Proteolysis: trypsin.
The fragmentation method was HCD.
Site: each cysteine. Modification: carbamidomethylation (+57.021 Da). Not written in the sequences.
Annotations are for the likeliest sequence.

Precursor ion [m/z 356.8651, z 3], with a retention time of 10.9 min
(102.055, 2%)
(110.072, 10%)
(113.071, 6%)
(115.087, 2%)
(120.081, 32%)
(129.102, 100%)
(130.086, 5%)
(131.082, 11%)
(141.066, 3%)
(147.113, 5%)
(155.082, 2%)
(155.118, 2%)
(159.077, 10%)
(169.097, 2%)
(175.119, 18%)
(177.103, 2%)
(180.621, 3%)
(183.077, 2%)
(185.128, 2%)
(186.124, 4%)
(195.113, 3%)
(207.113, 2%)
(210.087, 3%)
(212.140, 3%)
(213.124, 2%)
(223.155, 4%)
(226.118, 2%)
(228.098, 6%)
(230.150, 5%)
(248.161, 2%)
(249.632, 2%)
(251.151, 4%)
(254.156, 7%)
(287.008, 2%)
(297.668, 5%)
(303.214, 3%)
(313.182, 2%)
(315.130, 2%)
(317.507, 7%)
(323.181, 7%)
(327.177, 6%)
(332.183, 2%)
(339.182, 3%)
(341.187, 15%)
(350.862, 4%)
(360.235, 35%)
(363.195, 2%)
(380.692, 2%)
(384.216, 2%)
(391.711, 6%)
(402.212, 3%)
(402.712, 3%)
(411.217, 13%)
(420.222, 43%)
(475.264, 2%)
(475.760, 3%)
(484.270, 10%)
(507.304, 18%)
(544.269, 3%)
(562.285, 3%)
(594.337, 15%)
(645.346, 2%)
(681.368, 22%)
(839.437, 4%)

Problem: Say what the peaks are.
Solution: 175.119 [y1]; 303.214 [y2]; 360.235 [y3]; 180.621 [y3++]; 507.304 [y4]; 254.156 [y4++]; 594.337 [y5]; 681.368 [y6]; 341.187 [y6++]; 391.711 [y7++]; 839.437 [y8]; 420.222 [y8++]; 484.270 [y9++]; 323.181 [y9+++]; 230.150 [b2]; 562.285 [b6]; 332.183 [y6-H2O++]; 411.217 [y8-H2O++]; 475.264 [y9-H2O++]; 475.760 [y9-NH3++]; 212.140 [b2-H2O]; 213.124 [b2-NH3]; 544.269 [b6-H2O]; 350.862 [prec-H2O+++]; 131.082 [internal GT-CO]; 141.066 [internal GT-H2O]; 159.077 [internal GT]; 186.124 [internal KG]; 120.081 [immonium F]

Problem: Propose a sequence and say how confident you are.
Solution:
1) TKGTSSFGKR: very strong, 99%